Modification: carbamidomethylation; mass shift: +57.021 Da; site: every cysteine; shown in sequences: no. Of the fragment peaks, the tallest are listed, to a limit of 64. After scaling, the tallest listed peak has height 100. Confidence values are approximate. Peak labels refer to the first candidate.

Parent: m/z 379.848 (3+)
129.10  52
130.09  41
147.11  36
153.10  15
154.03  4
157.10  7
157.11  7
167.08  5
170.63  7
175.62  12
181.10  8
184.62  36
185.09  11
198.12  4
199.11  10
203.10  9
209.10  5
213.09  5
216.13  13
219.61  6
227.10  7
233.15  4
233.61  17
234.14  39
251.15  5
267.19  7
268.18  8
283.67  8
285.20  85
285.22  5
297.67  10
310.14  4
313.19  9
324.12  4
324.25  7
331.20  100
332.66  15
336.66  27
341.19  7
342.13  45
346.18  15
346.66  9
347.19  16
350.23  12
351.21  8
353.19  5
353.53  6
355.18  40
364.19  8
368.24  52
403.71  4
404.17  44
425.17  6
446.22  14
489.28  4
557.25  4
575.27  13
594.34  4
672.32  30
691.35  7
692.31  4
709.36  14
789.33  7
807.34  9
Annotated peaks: y1 +K at 147.11 | y2 +S at 234.14 | y3 +P at 331.20 | y4 +D at 446.22 | y5 +E at 575.27 | y6 +P at 672.32 | y6++ at 336.66 | b2 +RK at 285.20 | b3++ +T(ph) at 233.61 | b5 +PE at 692.31 | b5++ at 346.66 | b6 +D at 807.34 | b6++ at 404.17 | y1-H2O at 129.10 | y1-NH3 at 130.09 | y2-H2O at 216.13 | y3-H2O at 313.19 | y3-H2O++ at 157.10 | y5-H2O at 557.25 | b2-H2O at 267.19 | b2-NH3 at 268.18 | b3-H3PO4 at 368.24 | b3-H3PO4++ at 184.62 | b4-H3PO4++ at 233.15 | b5-H3PO4 at 594.34 | b5-H3PO4++ at 297.67 | b6-H3PO4 at 709.36 | b6-H2O at 789.33 | b6-H3PO4++ at 355.18 | b7-H3PO4++ at 403.71 | p-H3PO4+++ at 347.19 | PS-H2O internal at 167.08 | PS internal at 185.09 | PE-CO internal at 199.11 | DP internal at 213.09 | PE internal at 227.10 | PED-H2O internal at 324.12 | PED internal at 342.13
Proposed sequence: RKT(ph)PEDPSK 99%
PTMs: phosphorylation on T3
Elemental formula: C44H77N14O19P
Theoretical neutral mass: 1136.5227 Da
Backbone bonds with an ion: 7 of 8
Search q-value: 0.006
Protein: Protein 4.1 homolog isoform X1 (LOC113494423, A0A7E5VJS5)
Position in protein: 595-603
Taxon: Trichoplusia ni
Residues whose order the peaks leave open: R1-K2

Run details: This one is from Trichoplusia ni. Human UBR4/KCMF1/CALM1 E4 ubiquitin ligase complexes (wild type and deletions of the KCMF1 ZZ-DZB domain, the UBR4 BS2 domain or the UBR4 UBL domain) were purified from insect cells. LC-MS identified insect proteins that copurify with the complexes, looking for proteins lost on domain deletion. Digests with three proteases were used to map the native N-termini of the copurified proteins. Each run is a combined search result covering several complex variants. Recorded for this sample: strain: High Five cells; material: purified recombinant human UBR4/KCMF1/CALM1 complex with copurified insect proteins; extract: HisTrap affinity and size-exclusion purification. Peptides were generated by digestion with trypsin. Run on Orbitrap Exploris 480, fragmented with HCD.